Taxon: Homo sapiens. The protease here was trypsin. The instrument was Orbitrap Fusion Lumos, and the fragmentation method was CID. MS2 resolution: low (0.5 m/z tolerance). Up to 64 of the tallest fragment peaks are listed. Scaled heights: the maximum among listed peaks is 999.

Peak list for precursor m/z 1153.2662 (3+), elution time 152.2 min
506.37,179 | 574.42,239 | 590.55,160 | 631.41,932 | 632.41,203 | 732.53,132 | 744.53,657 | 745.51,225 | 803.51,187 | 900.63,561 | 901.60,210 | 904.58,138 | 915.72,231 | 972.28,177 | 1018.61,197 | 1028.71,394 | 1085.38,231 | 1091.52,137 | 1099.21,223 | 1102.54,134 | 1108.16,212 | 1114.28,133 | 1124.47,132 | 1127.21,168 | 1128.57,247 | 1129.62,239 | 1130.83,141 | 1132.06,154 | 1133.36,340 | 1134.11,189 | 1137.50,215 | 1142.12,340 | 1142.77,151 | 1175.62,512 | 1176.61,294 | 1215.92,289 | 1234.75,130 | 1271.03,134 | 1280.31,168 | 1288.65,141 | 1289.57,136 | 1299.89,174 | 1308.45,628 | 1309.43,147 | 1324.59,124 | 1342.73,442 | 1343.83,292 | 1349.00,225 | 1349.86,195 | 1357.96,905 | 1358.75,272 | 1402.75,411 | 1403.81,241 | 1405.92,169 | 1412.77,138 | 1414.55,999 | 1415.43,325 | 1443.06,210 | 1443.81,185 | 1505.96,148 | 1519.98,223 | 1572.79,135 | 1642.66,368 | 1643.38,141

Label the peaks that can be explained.
574.42 = y5, 631.41 = y6, 744.53 = y7, 900.63 = y9, 1175.62 = y11, 1288.65 = y12, 1402.75 = y13, 1108.16 = y20^2+, 506.37 = b2, 732.53 = b4, 803.51 = b5, 904.58 = b6, 1018.61 = b7, 1342.73 = b10, 1572.79 = b12, 915.72 = b14^2+, 972.28 = b15^2+, 1142.12 = b18^2+, 1215.92 = b19^2+, 1308.45 = b21^2+, 1357.96 = b22^2+, 1414.55 = b23^2+, 1443.06 = b24^2+, 1642.66 = b28^2+, 1128.57 = b8-18, 1133.36 = b18-18^2+, 1349.00 = b22-18^2+, 1519.98 = b26-18^2+, 1028.71 = y10 or b16^2+, 632.41 = y6 M+1, 745.51 = y7 M+1, 901.60 = y9 M+1, 1176.61 = y11 M+1, 1289.57 = y12 M+1, 1343.83 = b10 M+1, 1403.81 = y13 M+1

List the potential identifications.
(+304.21)-SNPEATNQPVTEQEILNIFQGVIGGDNIR [very strong, 99%]